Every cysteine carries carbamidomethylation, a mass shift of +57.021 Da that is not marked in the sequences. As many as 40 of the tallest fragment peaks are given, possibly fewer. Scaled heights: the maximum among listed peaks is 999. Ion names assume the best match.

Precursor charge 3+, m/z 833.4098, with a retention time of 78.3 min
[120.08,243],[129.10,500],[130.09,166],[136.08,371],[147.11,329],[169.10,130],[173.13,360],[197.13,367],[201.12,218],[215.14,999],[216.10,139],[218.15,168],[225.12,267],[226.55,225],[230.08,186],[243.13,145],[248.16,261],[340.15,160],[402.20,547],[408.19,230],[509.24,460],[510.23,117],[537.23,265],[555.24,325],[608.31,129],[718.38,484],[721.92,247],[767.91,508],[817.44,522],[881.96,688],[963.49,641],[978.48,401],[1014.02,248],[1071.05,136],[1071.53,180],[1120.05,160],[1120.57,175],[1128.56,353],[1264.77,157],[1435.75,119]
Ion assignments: [(147.11, "y1 +K"), (248.16, "y2 +T"), (408.19, "y3 +C"), (509.24, "y4 +T"), (608.31, "y5 +V"), (978.48, "y8 +PCL"), (1435.75, "y12"), (718.38, "y12(2+)"), (767.91, "y13(2+) +V"), (817.44, "y14(2+) +V"), (881.96, "y15(2+) +E"), (963.49, "y16(2+) +Y"), (1014.02, "y17(2+) +T"), (1071.05, "y18(2+) +N"), (1128.56, "y19(2+) +D"), (243.13, "b2 +EL"), (129.10, "y1-18"), (130.09, "y1-17"), (1120.05, "y19-17(2+)"), (225.12, "b2-18"), (340.15, "b3-18"), (555.24, "b5-18"), (215.14, "a2"), (173.13, "VT-28 internal"), (201.12, "VT internal"), (216.10, "NT internal"), (230.08, "DN internal"), (136.08, "Y immonium")]
Putative peptide: ELDNTYEVVSTRIPCLVTCTK
Match probability: 0.99
Modifications: only the fixed ones
Formula: C106H176N28O37S2
Monoisotopic mass: 2497.2193 Da
Precursor error: -4.7 ppm
Matched intensity: 77%
Backbone bonds with an ion: 14 of 20
Taxon: Fervidobacterium pennivorans
Precursor neutral mass: 2497.208 Da
Stretches of unproven order: E1-L2, S10-I13, P14-L16

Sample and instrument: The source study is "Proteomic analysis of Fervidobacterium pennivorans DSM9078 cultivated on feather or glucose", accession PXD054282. Material from Fervidobacterium pennivorans DSM 9078 was analysed. Sample conditions: strain: DSM 9078; genome: CP003260. Enzymatic digestion was performed using trypsin. Analysis was carried out on Orbitrap Exploris 480.